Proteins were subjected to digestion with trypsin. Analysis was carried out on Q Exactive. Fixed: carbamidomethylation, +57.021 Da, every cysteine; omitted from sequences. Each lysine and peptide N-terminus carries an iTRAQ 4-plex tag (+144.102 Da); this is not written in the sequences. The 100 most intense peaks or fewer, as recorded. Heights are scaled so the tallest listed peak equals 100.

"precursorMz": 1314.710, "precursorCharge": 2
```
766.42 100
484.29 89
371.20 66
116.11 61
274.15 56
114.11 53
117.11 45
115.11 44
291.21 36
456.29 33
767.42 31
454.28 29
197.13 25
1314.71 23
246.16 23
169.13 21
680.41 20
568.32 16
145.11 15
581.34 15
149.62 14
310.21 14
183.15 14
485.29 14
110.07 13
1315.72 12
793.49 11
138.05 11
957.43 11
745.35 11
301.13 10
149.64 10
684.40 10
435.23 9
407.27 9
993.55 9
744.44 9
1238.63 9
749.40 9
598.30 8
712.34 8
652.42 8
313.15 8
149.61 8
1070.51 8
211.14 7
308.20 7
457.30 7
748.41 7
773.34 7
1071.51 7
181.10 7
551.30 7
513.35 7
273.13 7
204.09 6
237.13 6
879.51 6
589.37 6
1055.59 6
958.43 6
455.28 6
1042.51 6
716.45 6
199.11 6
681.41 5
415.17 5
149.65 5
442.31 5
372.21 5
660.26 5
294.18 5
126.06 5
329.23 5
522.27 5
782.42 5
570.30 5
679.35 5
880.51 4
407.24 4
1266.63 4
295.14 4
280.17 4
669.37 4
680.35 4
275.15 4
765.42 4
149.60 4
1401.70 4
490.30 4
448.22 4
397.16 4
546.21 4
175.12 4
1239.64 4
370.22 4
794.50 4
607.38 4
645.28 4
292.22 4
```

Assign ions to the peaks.
y1 +K (291.21); y2 +Y (454.28); y3 +N (568.32); y4 +T (669.37); y5 +P (766.42); y6 +I (879.51); y8 +GG (993.55); y10 +NM (1238.63); y11 +Y (1401.70); b1 +E (274.15); b2 +P (371.20); b3 +I (484.29); b4 +P (581.34); b5 +V (680.41); b6 +L (793.49); y3-NH3 (551.30); y5-H2O (748.41); y5-NH3 (749.40); a1 (246.16); a3 (456.29); a5 (652.42); p++ (1314.71); int(PV-CO) (169.13); int(PT-H2O) (181.10); int(PI-CO) (183.15); int(PV) (197.13); int(PT) (199.11); int(PI) (211.14); int(VH) (237.13); int(HY-CO) (273.13); int(PTN-H2O) (295.14); int(HY) (301.13); int(PIP) (308.20); int(IPV) (310.21); int(PTN) (313.15); int(PIPV) (407.27); int(HYN) (415.17); int(PTVH) (435.23); int(HYNM) (546.21); int(PTVHY) (598.30); int(PVLPTV) (607.38); int(PTVHYN) (712.34); imm. H (110.07); whole tag (145.11); reporter ion (114.11); reporter ion (115.11); reporter ion (116.11); reporter ion (117.11); b1 M+1 (275.15); y1 M+1 (292.22); b2 M+1 (372.21); y2 M+1 (455.28); a3 M+1 (457.30); b3 M+1 (485.29); b5 M+1 (681.41); y5 M+1 (767.42); b6 M+1 (794.50); y6 M+1 (880.51); y10 M+1 (1239.64)

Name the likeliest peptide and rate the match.
EPIPVLPTVHYNMGGIPTNYK [firm, 99%]

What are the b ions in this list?
b1, b2, b3, b4, b5 and b6.